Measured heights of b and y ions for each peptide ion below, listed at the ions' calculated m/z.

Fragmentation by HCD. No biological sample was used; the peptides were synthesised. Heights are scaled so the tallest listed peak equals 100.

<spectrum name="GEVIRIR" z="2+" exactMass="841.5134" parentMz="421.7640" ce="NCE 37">
<ms2>
  <pt mz="175.119" height="93" label="y1"/>
  <pt mz="187.071" height="100" label="b2"/>
  <pt mz="278.166" height="1" label="b5²⁺"/>
  <pt mz="279.198" height="12" label="y4²⁺"/>
  <pt mz="286.140" height="36" label="b3"/>
  <pt mz="288.203" height="40" label="y2"/>
  <pt mz="328.732" height="71" label="y5²⁺"/>
  <pt mz="393.253" height="11" label="y6²⁺"/>
  <pt mz="399.224" height="3" label="b4"/>
  <pt mz="444.304" height="9" label="y3"/>
  <pt mz="555.325" height="43" label="b5"/>
  <pt mz="557.388" height="15" label="y4"/>
  <pt mz="656.457" height="9" label="y5"/>
  <pt mz="668.409" height="3" label="b6"/>
  <pt mz="785.499" height="1" label="y6"/>
</ms2>
</spectrum>

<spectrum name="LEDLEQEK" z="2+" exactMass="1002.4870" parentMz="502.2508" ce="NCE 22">
<ms2>
  <pt mz="147.113" height="2" label="y1"/>
  <pt mz="243.134" height="57" label="b2"/>
  <pt mz="276.155" height="2" label="y2"/>
  <pt mz="323.674" height="1" label="y5²⁺"/>
  <pt mz="358.161" height="12" label="b3"/>
  <pt mz="381.187" height="1" label="y6²⁺"/>
  <pt mz="404.214" height="4" label="y3"/>
  <pt mz="445.709" height="2" label="y7²⁺"/>
  <pt mz="471.245" height="3" label="b4"/>
  <pt mz="533.257" height="11" label="y4"/>
  <pt mz="600.288" height="2" label="b5"/>
  <pt mz="646.341" height="11" label="y5"/>
  <pt mz="728.346" height="1" label="b6"/>
  <pt mz="761.368" height="100" label="y6"/>
  <pt mz="857.389" height="1" label="b7"/>
  <pt mz="890.410" height="23" label="y7"/>
</ms2>
</spectrum>

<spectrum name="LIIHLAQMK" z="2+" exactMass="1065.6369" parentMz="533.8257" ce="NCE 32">
<ms2>
  <pt mz="147.113" height="26" label="y1"/>
  <pt mz="227.175" height="89" label="b2"/>
  <pt mz="278.153" height="23" label="y2"/>
  <pt mz="340.259" height="4" label="b3"/>
  <pt mz="364.200" height="100" label="y6²⁺"/>
  <pt mz="395.253" height="1" label="b7²⁺"/>
  <pt mz="406.212" height="11" label="y3"/>
  <pt mz="420.742" height="99" label="y7²⁺"/>
  <pt mz="477.249" height="44" label="y4"/>
  <pt mz="477.318" height="8" label="b4"/>
  <pt mz="590.333" height="78" label="y5"/>
  <pt mz="661.440" height="11" label="b6"/>
  <pt mz="727.392" height="99" label="y6"/>
  <pt mz="789.498" height="15" label="b7"/>
  <pt mz="840.476" height="89" label="y7"/>
  <pt mz="920.539" height="4" label="b8"/>
  <pt mz="953.560" height="6" label="y8"/>
</ms2>
</spectrum>

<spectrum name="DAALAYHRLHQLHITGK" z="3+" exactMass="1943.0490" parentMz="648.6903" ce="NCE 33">
<ms2>
  <pt mz="147.113" height="13" label="y1"/>
  <pt mz="187.071" height="92" label="b2"/>
  <pt mz="204.134" height="23" label="y2"/>
  <pt mz="258.108" height="100" label="b3"/>
  <pt mz="305.182" height="47" label="y3"/>
  <pt mz="371.193" height="16" label="b4"/>
  <pt mz="418.266" height="18" label="y4"/>
  <pt mz="442.230" height="7" label="b5"/>
  <pt mz="449.730" height="1" label="b8²⁺"/>
  <pt mz="467.267" height="2" label="y8²⁺"/>
  <pt mz="506.272" height="1" label="b9²⁺"/>
  <pt mz="555.325" height="16" label="y5"/>
  <pt mz="574.802" height="2" label="b10²⁺"/>
  <pt mz="601.859" height="7" label="y10²⁺"/>
  <pt mz="638.831" height="10" label="b11²⁺"/>
  <pt mz="668.409" height="10" label="y6"/>
  <pt mz="670.389" height="24" label="y11²⁺"/>
  <pt mz="695.373" height="7" label="b12²⁺"/>
  <pt mz="751.921" height="39" label="y12²⁺"/>
  <pt mz="763.902" height="16" label="b13²⁺"/>
  <pt mz="787.439" height="92" label="y13²⁺"/>
  <pt mz="796.468" height="8" label="y7"/>
  <pt mz="820.444" height="4" label="b14²⁺"/>
  <pt mz="843.981" height="44" label="y14²⁺"/>
  <pt mz="870.968" height="6" label="b15²⁺"/>
  <pt mz="879.500" height="33" label="y15²⁺"/>
  <pt mz="933.526" height="4" label="y8"/>
  <pt mz="1011.537" height="2" label="b9"/>
  <pt mz="1389.739" height="2" label="b12"/>
</ms2>
</spectrum>

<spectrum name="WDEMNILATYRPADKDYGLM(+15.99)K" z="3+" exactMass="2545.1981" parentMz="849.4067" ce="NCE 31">
<ms2>
  <pt mz="147.113" height="24" label="y1"/>
  <pt mz="294.148" height="45" label="y2"/>
  <pt mz="302.114" height="53" label="b2"/>
  <pt mz="407.232" height="7" label="y3"/>
  <pt mz="431.156" height="52" label="b3"/>
  <pt mz="464.254" height="14" label="y4"/>
  <pt mz="562.197" height="41" label="b4"/>
  <pt mz="577.282" height="5" label="y10²⁺"/>
  <pt mz="627.317" height="40" label="y5"/>
  <pt mz="676.240" height="6" label="b5"/>
  <pt mz="736.864" height="5" label="y12²⁺"/>
  <pt mz="742.344" height="12" label="y6"/>
  <pt mz="787.388" height="29" label="y13²⁺"/>
  <pt mz="822.906" height="43" label="y14²⁺"/>
  <pt mz="870.439" height="30" label="y7"/>
  <pt mz="879.448" height="100" label="y15²⁺"/>
  <pt mz="935.990" height="15" label="y16²⁺"/>
  <pt mz="985.466" height="7" label="y8"/>
  <pt mz="993.012" height="32" label="y17²⁺"/>
  <pt mz="1058.532" height="33" label="y18²⁺"/>
  <pt mz="1123.053" height="30" label="y19²⁺"/>
  <pt mz="1153.556" height="15" label="y10"/>
  <pt mz="1180.567" height="38" label="y20²⁺"/>
</ms2>
</spectrum>

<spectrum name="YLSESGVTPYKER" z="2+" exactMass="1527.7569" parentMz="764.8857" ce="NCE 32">
<ms2>
  <pt mz="175.119" height="18" label="y1"/>
  <pt mz="277.155" height="34" label="b2"/>
  <pt mz="304.162" height="9" label="y2"/>
  <pt mz="364.187" height="15" label="b3"/>
  <pt mz="518.775" height="14" label="y9²⁺"/>
  <pt mz="626.812" height="34" label="y11²⁺"/>
  <pt mz="683.354" height="20" label="y12²⁺"/>
  <pt mz="692.373" height="61" label="y5"/>
  <pt mz="736.351" height="12" label="b7"/>
  <pt mz="793.420" height="51" label="y6"/>
  <pt mz="892.489" height="14" label="y7"/>
  <pt mz="949.510" height="50" label="y8"/>
  <pt mz="1036.542" height="63" label="y9"/>
  <pt mz="1165.585" height="18" label="y10"/>
  <pt mz="1252.617" height="100" label="y11"/>
</ms2>
</spectrum>

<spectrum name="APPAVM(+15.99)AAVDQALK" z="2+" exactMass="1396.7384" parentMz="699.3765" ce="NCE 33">
<ms2>
  <pt mz="147.113" height="12" label="y1"/>
  <pt mz="169.097" height="57" label="b2"/>
  <pt mz="260.197" height="9" label="y2"/>
  <pt mz="266.150" height="18" label="b3"/>
  <pt mz="331.234" height="6" label="y3"/>
  <pt mz="337.187" height="18" label="b4"/>
  <pt mz="436.255" height="16" label="b5"/>
  <pt mz="459.293" height="14" label="y4"/>
  <pt mz="481.752" height="1" label="y9²⁺"/>
  <pt mz="531.287" height="2" label="y10²⁺"/>
  <pt mz="574.320" height="12" label="y5"/>
  <pt mz="615.332" height="28" label="y12²⁺"/>
  <pt mz="654.328" height="7" label="b7"/>
  <pt mz="663.858" height="100" label="y13²⁺"/>
  <pt mz="673.388" height="9" label="y6"/>
  <pt mz="725.365" height="4" label="b8"/>
  <pt mz="744.425" height="14" label="y7"/>
  <pt mz="815.462" height="20" label="y8"/>
  <pt mz="824.433" height="3" label="b9"/>
  <pt mz="939.460" height="2" label="b10"/>
  <pt mz="962.498" height="21" label="y9"/>
  <pt mz="1061.566" height="12" label="y10"/>
  <pt mz="1067.519" height="4" label="b11"/>
  <pt mz="1132.603" height="8" label="y11"/>
  <pt mz="1138.556" height="3" label="b12"/>
  <pt mz="1229.656" height="62" label="y12"/>
</ms2>
</spectrum>

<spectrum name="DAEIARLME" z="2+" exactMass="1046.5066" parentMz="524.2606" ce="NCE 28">
<ms2>
  <pt mz="148.060" height="40" label="y1"/>
  <pt mz="187.071" height="62" label="b2"/>
  <pt mz="279.101" height="15" label="y2"/>
  <pt mz="316.114" height="69" label="b3"/>
  <pt mz="328.672" height="9" label="b6²⁺"/>
  <pt mz="366.707" height="3" label="y6²⁺"/>
  <pt mz="385.214" height="3" label="b7²⁺"/>
  <pt mz="392.185" height="2" label="y3"/>
  <pt mz="429.198" height="7" label="b4"/>
  <pt mz="431.229" height="2" label="y7²⁺"/>
  <pt mz="450.734" height="1" label="b8²⁺"/>
  <pt mz="466.747" height="1" label="y8²⁺"/>
  <pt mz="548.286" height="19" label="y4"/>
  <pt mz="619.323" height="100" label="y5"/>
  <pt mz="656.336" height="13" label="b6"/>
  <pt mz="732.407" height="81" label="y6"/>
  <pt mz="769.420" height="26" label="b7"/>
  <pt mz="861.450" height="45" label="y7"/>
  <pt mz="900.461" height="16" label="b8"/>
</ms2>
</spectrum>

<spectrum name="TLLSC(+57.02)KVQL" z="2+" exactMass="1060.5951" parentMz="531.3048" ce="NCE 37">
<ms2>
  <pt mz="132.102" height="16" label="y1"/>
  <pt mz="215.139" height="100" label="b2"/>
  <pt mz="260.160" height="6" label="y2"/>
  <pt mz="328.223" height="5" label="b3"/>
  <pt mz="487.324" height="17" label="y4"/>
  <pt mz="647.354" height="16" label="y5"/>
  <pt mz="734.387" height="34" label="y6"/>
  <pt mz="847.471" height="17" label="y7"/>
</ms2>
</spectrum>